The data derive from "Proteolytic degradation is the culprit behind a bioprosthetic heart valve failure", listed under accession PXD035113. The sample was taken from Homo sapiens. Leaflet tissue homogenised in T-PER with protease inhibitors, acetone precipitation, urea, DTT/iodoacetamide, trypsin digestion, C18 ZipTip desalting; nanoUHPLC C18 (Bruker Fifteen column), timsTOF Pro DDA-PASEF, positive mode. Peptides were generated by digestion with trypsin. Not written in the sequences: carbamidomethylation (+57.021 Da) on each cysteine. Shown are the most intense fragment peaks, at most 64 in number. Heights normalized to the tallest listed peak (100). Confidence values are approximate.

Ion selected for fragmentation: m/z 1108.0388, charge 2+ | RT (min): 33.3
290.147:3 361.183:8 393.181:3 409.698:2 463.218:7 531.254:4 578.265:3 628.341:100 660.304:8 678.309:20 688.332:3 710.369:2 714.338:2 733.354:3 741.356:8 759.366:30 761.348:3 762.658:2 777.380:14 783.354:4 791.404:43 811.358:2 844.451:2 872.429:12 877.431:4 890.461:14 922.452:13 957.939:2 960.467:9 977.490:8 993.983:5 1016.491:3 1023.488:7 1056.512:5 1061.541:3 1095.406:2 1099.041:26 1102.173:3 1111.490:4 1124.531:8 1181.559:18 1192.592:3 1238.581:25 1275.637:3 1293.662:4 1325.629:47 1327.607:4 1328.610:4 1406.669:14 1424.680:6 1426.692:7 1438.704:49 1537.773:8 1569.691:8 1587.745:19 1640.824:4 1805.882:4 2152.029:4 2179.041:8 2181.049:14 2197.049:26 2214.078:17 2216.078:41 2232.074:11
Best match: DLYANTVLSGGTTMYPGIADR, 0.99
Mods: none
Calculated mass: 2214.0627 Da
Precursor mass error: +0.2 ppm
Intensity explained: 69%
Cleavages seen: 14 of 20
Order not fixed by the main ion series: D1-L2, Y3-A4, N5-T6, P16-I18, D20-R21
Peak assignments:
ion	m/z
y2+	290.147
y3+	361.183
b4+	463.218
y6+	628.341
b6-H2O+	660.304
b6+	678.309
b7-H2O+	759.366
b7+	777.380
y7+	791.404
b8+	890.461
y8+	922.452
b9-NH3+	960.467
b9+	977.490
y19++	993.983
b10-H2O+	1016.491
y9+	1023.488
parent-H2O++	1099.041
y10+	1124.531
y11+	1181.559
b12+	1192.592
y12+	1238.581
b13-H2O+	1275.637
y13+	1325.629
b14-H2O+	1406.669
b14+	1424.680
y14+	1438.704
y15+	1537.773
b15+	1587.745
y18-H2O+	1805.882